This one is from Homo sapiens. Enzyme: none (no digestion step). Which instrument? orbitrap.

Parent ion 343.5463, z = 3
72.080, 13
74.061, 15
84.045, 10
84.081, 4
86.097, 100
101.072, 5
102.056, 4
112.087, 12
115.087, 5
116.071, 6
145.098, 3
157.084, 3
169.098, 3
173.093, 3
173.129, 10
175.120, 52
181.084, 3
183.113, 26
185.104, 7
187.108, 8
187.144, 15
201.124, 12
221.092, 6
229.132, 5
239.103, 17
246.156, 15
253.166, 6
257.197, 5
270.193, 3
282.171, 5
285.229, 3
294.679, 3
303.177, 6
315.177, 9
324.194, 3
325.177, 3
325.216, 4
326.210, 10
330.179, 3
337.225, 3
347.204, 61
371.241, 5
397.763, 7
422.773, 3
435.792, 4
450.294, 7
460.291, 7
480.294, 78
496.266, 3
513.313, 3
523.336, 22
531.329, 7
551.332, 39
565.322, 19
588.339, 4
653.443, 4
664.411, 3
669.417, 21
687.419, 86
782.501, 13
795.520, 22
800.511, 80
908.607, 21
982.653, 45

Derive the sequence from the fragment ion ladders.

The precursor ion (m/z 343.5463, charge 3+) has a neutral mass of 1027.617 Da.

y ladder as read from the C-terminus, with water plus a proton (19.018) as the base:
y1 175.120: +156.102 = R
y2 246.156: +71.036 = A
y3 347.204: +101.048 = T
y4 460.291: +113.087 = L/I
y5 531.329: +71.038 = A
y6 687.419: +156.090 = R
y7 800.511: +113.092 = L/I
Taking the last y ion from MH+ leaves 228.11 = maybe D + L/I, or E + V; order not shown

So far the sequence reads <228.11>LRALTAR, with masses in place of the unread parts. I and L are not distinguished.

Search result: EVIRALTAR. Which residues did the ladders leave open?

228.11 Da is EV, whose residues add up to 228.111.
Total: 1027.614 Da calculated, 1027.617 Da from the precursor.

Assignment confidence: almost certain, 99%
Labelled peaks:
ion	m/z
y1	175.120
y2	246.156
y3	347.204
y4	460.291
y5	531.329
y6	687.419
y7	800.511
y8(2+)	450.294
y2-NH3	229.132
y3-NH3	330.179
y5-H2O	513.313
y6-H2O	669.417
y7-H2O	782.501
b3-H2O	324.194
b4-H2O	480.294
b5-H2O	551.332
b6-H2O	664.411
a1	102.056
a2	201.124
int(TA-CO)	145.098
int(TA)	173.093
int(IR)	270.193
Imm-V	72.080
Imm-T	74.061
Imm-E-H2O	84.045
Imm-L/I	86.097
Imm-R-NH3	112.087